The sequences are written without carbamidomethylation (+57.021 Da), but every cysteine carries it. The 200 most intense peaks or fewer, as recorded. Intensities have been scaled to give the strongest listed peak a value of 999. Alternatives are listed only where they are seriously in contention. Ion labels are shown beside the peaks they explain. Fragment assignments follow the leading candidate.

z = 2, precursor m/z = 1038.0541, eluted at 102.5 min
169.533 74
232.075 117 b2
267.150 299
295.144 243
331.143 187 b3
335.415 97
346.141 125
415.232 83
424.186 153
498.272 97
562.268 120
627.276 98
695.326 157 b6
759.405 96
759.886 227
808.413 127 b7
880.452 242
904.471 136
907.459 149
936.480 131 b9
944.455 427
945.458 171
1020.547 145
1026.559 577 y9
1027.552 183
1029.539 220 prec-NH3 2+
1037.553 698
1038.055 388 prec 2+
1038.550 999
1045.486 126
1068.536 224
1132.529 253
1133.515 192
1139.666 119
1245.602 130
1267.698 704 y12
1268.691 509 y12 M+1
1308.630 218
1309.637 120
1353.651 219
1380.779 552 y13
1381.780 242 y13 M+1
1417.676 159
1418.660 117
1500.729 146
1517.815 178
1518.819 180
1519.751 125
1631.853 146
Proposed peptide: CAVLNHLGALPNIELTSPR
Assignment confidence: 90%
Lower-ranked matches: none close
PTMs: only the fixed ones
Molecular formula: C90H151N27O27S
Error: -2.7 ppm
Matched intensity: 34%
Bond coverage: 6 of 18
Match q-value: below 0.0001
From protein: Monoacylglycerol lipase ABHD2 (ABHD2, P08910)
Residues: 157-175
Protein's organism: Homo sapiens
Neutral mass: 2074.094 Da

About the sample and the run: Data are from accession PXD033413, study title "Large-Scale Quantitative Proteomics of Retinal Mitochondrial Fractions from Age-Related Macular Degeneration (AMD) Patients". Sample species: Homo sapiens. Sample conditions: material: retinal pigment epithelium, organelle-enriched fraction; clinical group: early AMD (Minnesota Grading System stage 2). The digest was prepared with trypsin. Instrument of acquisition: Orbitrap Fusion Lumos.